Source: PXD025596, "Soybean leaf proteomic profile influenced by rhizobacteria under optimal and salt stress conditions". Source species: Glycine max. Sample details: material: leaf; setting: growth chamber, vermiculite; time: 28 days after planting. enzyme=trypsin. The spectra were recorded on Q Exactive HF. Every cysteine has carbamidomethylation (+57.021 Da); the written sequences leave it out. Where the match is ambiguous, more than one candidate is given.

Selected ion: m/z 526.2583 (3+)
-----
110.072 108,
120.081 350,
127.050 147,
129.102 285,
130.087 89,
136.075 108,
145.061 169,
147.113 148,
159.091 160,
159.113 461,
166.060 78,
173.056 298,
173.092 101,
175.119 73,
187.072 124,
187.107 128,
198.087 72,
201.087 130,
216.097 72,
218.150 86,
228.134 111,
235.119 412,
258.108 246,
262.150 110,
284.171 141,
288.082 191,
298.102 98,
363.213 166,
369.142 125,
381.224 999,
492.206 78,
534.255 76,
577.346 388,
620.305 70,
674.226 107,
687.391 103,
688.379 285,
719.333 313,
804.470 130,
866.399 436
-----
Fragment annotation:
  381.22 y3+
  577.35 y5+
  173.06 b2+
  129.10 y1-H2O+
  688.38 y6-NH3+
  258.11 internal GEA
  288.08 b3+
  145.06 a2+
  363.21 y3-H2O+
  147.11 y1+
  284.17 y2+
  804.47 y7+
  110.07 imm H
  674.23 b7+
  130.09 y1-NH3+
Best hit: DGDEGEAVVQPVPHK
Match probability: 0.99
Modifications: none
Elemental formula: C67H105N19O25
Theoretical neutral mass: 1575.7529 Da
Error: +0.1 ppm
Matched intensity: 48%
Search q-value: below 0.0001
Source protein: UspA domain-containing protein (LOC100817735, A0A0R4J3L4)
Location: 238-252
Taxon: Glycine max
Order not shown by the fragments: D1-G2, E4-A7, V9-Q10, P11-V12